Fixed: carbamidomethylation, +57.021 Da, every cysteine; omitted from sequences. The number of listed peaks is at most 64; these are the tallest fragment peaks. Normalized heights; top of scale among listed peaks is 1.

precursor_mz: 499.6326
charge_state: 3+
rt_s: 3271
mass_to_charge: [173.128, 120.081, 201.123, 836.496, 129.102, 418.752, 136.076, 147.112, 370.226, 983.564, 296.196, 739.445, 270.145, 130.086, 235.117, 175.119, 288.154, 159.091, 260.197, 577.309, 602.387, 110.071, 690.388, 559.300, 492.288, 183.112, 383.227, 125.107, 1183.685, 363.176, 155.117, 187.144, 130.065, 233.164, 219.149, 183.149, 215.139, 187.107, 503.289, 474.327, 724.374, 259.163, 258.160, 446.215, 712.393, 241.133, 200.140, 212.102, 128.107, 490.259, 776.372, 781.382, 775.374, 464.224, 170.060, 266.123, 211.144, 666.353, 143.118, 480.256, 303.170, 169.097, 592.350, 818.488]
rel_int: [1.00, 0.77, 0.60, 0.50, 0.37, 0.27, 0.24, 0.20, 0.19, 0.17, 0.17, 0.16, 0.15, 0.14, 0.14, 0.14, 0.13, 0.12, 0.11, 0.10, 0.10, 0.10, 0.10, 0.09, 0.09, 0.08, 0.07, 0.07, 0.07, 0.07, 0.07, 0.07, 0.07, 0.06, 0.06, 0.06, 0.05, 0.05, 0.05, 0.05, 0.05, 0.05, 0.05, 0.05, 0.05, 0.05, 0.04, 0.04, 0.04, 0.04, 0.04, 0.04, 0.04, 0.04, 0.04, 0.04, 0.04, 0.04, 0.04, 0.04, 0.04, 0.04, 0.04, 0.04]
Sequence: LSISIFPHQTILK
Reliability: firm
Formula: C71H117N17O18 | Calculated monoisotopic mass: 1495.8762 Da | Error: -0.2 ppm | Intensity explained: 77% | Cleavages seen: 10 of 12 | Protein match: Mitochondrial carrier protein (PHATRDRAFT_39648, B7G988) | Organism: Phaeodactylum tricornutum | Observed mass: 1495.876 Da
Matched peaks: immonium H 110.071 | immonium F 120.081 | y1-H2O+ 129.102 | y1-NH3+ 130.086 | y1+ 147.112 | a2+ 173.128 | b2-H2O+ 183.112 | y3++ 187.144 | b2+ 201.123 | TI internal 215.139 | PH internal 235.117 | y2+ 260.197 | HQ internal 266.123 | SIS-H2O internal 270.145 | SIS internal 288.154 | b3-H2O+ 296.196 | PHQ internal 363.176 | y6++ 370.226 | b4-H2O+ 383.227 | y7++ 418.752 | PHQT internal 464.224 | y4+ 474.327 | HQTI internal 480.256 | y8++ 492.288 | PHQTI internal 577.309 | y10++ 592.350 | y5+ 602.387 | PHQTIL internal 690.388 | y6+ 739.445 | y7-H2O+ 818.488 | y7+ 836.496 | y8+ 983.564 | y10+ 1183.685

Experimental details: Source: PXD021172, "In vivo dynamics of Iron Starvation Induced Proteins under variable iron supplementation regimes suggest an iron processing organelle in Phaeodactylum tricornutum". Sample source (organism): Phaeodactylum tricornutum. Recorded for this sample: material: cells. The digestion used trypsin. Source instrument: Q Exactive Plus.